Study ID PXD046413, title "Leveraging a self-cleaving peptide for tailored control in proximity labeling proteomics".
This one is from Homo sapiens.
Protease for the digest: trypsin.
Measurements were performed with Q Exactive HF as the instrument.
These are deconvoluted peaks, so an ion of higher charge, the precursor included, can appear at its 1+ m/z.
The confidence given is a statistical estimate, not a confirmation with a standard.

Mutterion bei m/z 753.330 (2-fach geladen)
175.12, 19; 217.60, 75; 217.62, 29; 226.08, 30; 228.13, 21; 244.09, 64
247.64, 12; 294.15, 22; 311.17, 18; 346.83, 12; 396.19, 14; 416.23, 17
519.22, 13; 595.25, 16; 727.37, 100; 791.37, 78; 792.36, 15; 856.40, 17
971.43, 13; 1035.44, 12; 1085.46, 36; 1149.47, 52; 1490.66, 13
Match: ENINDEPVDM[+15.9949]SAR
Reliability: confident
PTMs: oxidation on M10 | Molecular formula: C59H96N18O26S | Theoretical neutral mass: 1504.6464 Da | Intensity explained: 62% | Bond coverage: 6 of 12 | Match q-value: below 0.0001 | Protein: Transcriptional repressor p66-beta (GATAD2B, Q8WXI9) | Taxon: Homo sapiens | Order taken from the database: E1-N2, D5-E6, P7-V8, D9-A12
Matched peaks: 175.12 y1, 226.08 b2-H2O, 228.13 internal NI, 244.09 b2, 396.19 y7(2+), 416.23 y4-CH4SO, 595.25 y5, 727.37 y7-CH4SO, 791.37 y7, 971.43 y9-CH4SO, 1035.44 y9, 1149.47 y10